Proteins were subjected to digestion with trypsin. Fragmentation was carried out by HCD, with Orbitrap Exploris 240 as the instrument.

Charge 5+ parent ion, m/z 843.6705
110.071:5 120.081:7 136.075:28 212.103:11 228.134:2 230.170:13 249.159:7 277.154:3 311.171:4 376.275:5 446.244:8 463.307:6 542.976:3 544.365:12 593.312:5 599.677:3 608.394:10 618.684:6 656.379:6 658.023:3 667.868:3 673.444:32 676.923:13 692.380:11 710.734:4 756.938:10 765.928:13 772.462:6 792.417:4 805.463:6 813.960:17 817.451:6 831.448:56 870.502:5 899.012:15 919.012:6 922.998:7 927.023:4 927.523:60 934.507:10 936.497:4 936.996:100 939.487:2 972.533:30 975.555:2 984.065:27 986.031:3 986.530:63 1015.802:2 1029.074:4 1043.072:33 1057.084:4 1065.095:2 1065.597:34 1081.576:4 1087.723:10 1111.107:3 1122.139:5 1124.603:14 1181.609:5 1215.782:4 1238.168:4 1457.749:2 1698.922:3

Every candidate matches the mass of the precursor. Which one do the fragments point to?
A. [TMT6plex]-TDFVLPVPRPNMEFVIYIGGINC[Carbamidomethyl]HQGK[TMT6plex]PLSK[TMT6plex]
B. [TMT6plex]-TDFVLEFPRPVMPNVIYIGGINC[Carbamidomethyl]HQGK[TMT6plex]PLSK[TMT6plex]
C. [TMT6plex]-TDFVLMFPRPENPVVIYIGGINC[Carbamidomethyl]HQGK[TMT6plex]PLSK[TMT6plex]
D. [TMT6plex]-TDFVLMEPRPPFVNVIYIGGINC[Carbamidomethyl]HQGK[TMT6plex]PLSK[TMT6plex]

Option B.

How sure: 99%
Ions assigned: 110.071 (H immonium), 120.081 (F immonium), 136.075 (Y immonium), 212.103 (internal PN), 228.134 (internal IN), 230.170 (intact tag), 249.159 (internal IY-CO), 277.154 (internal IY), 311.171 (internal PNV), 376.275 (y1), 446.244 (b2), 463.307 (y2), 542.976 (y10^3+), 544.365 (y6^2+), 593.312 (b3), 599.677 (y12^3+), 608.394 (y7^2+), 618.684 (y13^3+), 656.379 (y14^3+), 667.868 (b9^2+), 673.444 (y4), 676.923 (y8^2+), 692.380 (b4), 710.734 (y15^3+), 756.938 (y9^2+), 765.928 (b11^2+), 805.463 (b5), 813.960 (y10^2+), 831.448 (b12^2+), 870.502 (y11^2+), 899.012 (y12^2+), 919.012 (y13-NH3^2+), 927.523 (y13^2+), 934.507 (b6), 936.996 (b14^2+), 975.555 (y14-NH3^2+), 984.065 (y14^2+), 986.530 (b15^2+), 1043.072 (b16^2+), 1057.084 (y15-NH3^2+), 1065.597 (y15^2+), 1081.576 (b7), 1087.723 (y6), 1122.139 (y16^2+), 1124.603 (b17^2+), 1215.782 (y7), 1238.168 (b20^2+)